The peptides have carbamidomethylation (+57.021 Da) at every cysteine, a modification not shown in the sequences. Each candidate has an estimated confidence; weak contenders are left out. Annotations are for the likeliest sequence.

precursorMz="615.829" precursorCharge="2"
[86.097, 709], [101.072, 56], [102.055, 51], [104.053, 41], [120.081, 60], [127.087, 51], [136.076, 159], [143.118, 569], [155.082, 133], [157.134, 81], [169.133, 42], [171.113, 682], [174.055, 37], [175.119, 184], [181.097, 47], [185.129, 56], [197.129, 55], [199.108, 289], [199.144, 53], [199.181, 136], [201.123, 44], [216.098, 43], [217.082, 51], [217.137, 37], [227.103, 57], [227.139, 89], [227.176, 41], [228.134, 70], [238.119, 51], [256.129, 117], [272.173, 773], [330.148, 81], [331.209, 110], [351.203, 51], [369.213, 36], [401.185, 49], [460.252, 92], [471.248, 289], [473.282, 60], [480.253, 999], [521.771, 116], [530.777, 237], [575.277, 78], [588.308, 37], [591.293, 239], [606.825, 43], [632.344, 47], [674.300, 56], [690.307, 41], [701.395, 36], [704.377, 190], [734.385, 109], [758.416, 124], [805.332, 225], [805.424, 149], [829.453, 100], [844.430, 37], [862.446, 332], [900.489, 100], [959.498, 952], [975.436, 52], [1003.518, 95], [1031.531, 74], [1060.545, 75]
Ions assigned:
ion	m/z
y1	175.119
y3	331.209
y4	460.252
y5	591.293
y6	704.377
y7	805.424
y8	862.446
y9	959.498
y9++	480.253
y10	1060.545
y10++	530.777
b2	171.113
b4	369.213
y8-H2O	844.430
y9-H2O++	471.248
y10-H2O++	521.771
b4-H2O	351.203
a2	143.118
precursor-H2O++	606.825
int PG-CO	127.087
int PG	155.082
int TP-H2O	181.097
int TP	199.108
int TPG-H2O	238.119
int TPG	256.129
immonium L/I	86.097
immonium E	102.055
immonium M	104.053
Possible peptides: {"GITPGTLMEGVR": "very strong"}
PTMs: none
Cleavages seen: 9 of 11
Species: Synechocystis sp.
Observed mass: 1229.643 Da
Peptide ends: one end was not made by the enzyme

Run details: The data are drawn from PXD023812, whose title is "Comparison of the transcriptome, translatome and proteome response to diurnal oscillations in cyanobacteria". Sampled organism(s): Synechocystis sp. PCC 6803 substr. GT-I. Conditions of this sample: strain: PCC 6803 substrain GT-I; material: cells; medium: BG-11; setting: turbidostat photobioreactor, artificial day-night light regime, 7% CO2. Protease for the digest: trypsin. Fragmentation by HCD; spectra measured on Q Exactive HF.